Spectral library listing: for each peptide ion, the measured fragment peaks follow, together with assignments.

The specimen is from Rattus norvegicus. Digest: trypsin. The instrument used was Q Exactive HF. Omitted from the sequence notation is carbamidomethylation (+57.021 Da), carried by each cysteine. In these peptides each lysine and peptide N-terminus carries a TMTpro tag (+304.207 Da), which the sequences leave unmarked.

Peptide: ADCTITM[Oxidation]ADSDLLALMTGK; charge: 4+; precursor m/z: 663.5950
120.08 64
169.13 50
214.05 45
217.14 46
219.08 42 M[Oxidation]A internal
230.17 57
231.08 47 TM[Oxidation]-H2O internal
249.09 76 TM[Oxidation] internal
305.21 56 cleaved tag
316.15 40 SDL internal
320.13 50 TM[Oxidation]A internal
334.11 50 M[Oxidation]AD internal
376.25 88 b1
389.13 82 ADSD internal
435.15 117 TM[Oxidation]AD internal
451.32 274 y1
491.28 189 b2
502.21 50
508.34 887 y2
536.17 93
560.30 167
609.39 999 y3
615.30 64
619.20 78
619.37 43
637.21 206
643.34 179
651.31 267 b3
661.35 147
708.33 64
722.42 236 y4-H2O
724.36 111 a4
732.29 56
734.35 341 b4-H2O
740.43 468 y4
750.30 99
752.36 837 b4
821.41 46
835.50 130 y5-H2O
837.45 117 a5
847.43 152 b5-H2O
853.51 137 y5
863.38 73
865.44 870 b5
906.54 99 y6-H2O
916.41 40
924.55 123 y6
934.42 83
948.48 346 b6-H2O
966.49 461 b6
1019.62 40 y7-H2O
1095.51 302 b7-H2O
1113.52 230 b7
1184.56 166 b8
1235.59 44 b9-CH4SO
1299.59 109 b9
1386.62 86 b10
1419.64 78
1437.65 161 b11-CH4SO
1483.64 203 b11-H2O
1501.65 129 b11
1550.73 111 b12-CH4SO
1596.72 62 b12-H2O
1614.73 84 b12
Confidence: very strong